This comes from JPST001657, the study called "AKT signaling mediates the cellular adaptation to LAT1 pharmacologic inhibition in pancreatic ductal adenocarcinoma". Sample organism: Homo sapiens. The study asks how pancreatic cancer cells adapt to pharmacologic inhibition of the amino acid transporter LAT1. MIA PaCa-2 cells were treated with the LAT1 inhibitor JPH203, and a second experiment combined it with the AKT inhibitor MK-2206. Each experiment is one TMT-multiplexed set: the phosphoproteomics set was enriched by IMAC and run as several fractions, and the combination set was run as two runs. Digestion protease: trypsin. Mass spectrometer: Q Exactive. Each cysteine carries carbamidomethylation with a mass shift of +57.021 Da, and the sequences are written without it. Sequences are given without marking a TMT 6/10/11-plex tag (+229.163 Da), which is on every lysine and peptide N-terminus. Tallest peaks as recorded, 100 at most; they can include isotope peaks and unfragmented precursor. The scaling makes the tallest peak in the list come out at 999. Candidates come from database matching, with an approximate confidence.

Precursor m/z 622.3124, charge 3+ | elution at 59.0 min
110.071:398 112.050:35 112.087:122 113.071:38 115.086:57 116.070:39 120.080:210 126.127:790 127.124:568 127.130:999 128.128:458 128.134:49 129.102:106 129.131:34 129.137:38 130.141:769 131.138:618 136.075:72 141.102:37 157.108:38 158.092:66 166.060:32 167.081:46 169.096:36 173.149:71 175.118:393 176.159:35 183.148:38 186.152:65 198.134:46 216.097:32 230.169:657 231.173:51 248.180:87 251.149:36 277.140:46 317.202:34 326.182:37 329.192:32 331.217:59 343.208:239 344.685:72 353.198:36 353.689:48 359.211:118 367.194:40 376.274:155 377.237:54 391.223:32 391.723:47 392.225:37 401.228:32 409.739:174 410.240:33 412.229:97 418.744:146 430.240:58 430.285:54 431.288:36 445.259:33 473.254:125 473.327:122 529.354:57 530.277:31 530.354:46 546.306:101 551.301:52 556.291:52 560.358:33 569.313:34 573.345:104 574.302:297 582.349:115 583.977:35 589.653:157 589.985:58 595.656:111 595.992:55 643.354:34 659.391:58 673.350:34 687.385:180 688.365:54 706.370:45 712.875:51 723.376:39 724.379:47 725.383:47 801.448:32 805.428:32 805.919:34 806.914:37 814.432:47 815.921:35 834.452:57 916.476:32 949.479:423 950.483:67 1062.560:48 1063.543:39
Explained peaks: 175.118 y1, 343.208 y3, 359.211 b1, 473.254 b2, 574.302 b3, 687.385 b4, 834.452 b5, 949.479 b6, 1062.560 b7, 157.108 y1-H2O, 158.092 y1-NH3, 326.182 y3-NH3, 412.229 y4-H3PO4, 353.198 y6-H3PO4++, 409.739 y7-H3PO4++, 556.291 b3-H2O, 712.875 b10-H3PO4++, 331.217 a1, 445.259 a2, 546.306 a3, 659.391 a4, 589.653 precursor-H3PO4+++, 141.102 int. PA-CO, 169.096 int. PA, 216.097 int. NT, 251.149 int. IH, 110.071 immonium H, 112.087 immonium R-NH3, 120.080 immonium F, 230.169 whole tag, 126.127 reporter, 127.124 reporter, 127.130 reporter, 128.128 reporter, 128.134 reporter, 129.131 reporter, 129.137 reporter, 130.141 reporter, 131.138 reporter, 231.173 whole tag 13C, 410.240 y7-H3PO4++ 13C, 589.985 precursor-H3PO4+++ 13C, 950.483 b6 13C
Possible identities: {"ENTLFDIHRS[Phospho]PAR": "99%"}
Elemental formula: C75[13C]4H127N23[15N]O26P
Backbone bonds with an ion: 9 of 12
Protein: ATPase family AAA domain-containing protein 2B (ATAD2B, Q9ULI0)
Location: 309-321
Observed mass: 1863.915 Da
Order taken from the database: H8-S10, P11-A12